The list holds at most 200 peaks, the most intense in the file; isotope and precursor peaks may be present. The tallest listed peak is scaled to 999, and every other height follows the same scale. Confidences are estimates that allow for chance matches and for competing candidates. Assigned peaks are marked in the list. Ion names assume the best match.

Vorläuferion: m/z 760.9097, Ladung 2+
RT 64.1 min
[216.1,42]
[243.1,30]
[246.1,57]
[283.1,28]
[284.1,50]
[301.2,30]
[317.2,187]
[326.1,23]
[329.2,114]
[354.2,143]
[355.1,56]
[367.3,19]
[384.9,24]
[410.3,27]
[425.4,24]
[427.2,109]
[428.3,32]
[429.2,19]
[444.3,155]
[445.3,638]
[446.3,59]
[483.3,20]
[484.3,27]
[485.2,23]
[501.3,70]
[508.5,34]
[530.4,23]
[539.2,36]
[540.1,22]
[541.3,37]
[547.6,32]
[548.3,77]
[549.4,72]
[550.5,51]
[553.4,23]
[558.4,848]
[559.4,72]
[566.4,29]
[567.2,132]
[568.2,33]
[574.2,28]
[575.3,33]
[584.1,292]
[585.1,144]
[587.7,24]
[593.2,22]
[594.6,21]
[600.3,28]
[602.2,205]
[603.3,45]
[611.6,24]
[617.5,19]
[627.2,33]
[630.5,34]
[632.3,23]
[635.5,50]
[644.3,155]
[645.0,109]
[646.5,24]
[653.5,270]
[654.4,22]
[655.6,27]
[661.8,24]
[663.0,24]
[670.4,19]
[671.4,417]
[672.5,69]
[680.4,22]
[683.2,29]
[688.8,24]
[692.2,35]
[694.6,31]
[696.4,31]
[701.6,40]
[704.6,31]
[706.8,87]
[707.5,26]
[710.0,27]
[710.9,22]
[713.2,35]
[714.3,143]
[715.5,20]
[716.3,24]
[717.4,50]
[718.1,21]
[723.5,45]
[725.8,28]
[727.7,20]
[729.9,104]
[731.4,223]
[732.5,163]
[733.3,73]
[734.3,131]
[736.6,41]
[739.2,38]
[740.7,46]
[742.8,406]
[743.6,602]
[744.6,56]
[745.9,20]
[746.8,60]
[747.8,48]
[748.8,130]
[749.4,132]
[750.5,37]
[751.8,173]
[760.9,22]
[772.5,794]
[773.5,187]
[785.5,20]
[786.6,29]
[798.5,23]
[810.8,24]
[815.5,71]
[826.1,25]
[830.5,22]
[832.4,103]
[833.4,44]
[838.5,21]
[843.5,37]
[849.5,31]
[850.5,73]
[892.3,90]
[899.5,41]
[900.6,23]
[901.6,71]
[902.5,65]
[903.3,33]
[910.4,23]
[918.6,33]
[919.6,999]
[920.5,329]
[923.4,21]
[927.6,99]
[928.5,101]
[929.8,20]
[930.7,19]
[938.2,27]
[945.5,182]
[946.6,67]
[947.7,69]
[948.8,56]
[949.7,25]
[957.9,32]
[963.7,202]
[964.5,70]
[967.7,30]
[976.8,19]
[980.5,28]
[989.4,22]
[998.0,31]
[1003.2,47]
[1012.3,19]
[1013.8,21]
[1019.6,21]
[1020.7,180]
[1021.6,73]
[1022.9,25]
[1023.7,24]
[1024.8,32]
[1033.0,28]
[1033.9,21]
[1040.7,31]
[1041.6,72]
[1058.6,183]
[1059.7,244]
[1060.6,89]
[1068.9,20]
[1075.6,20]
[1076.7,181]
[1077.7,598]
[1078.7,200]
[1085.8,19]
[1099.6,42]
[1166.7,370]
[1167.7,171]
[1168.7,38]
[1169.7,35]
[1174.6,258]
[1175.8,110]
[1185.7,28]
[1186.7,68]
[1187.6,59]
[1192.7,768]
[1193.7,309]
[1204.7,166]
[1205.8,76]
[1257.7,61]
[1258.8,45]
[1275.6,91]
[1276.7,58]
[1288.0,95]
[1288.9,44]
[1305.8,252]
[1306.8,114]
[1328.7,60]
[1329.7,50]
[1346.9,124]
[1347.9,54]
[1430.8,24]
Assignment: no reliable match

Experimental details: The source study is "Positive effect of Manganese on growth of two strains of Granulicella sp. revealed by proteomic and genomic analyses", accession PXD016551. The sample comes from Granulicella sp. Recorded for this sample: strain: 5B5; genome: CP046444; material: cells (cytosolic protein extract); time: day 4 of growth; medium: PSYL5 medium. The peptides come from proteins digested with trypsin. The spectra come from LTQ Orbitrap Velos, and fragmentation was by CID. Low-resolution MS/MS; allow 0.5 m/z on fragment masses.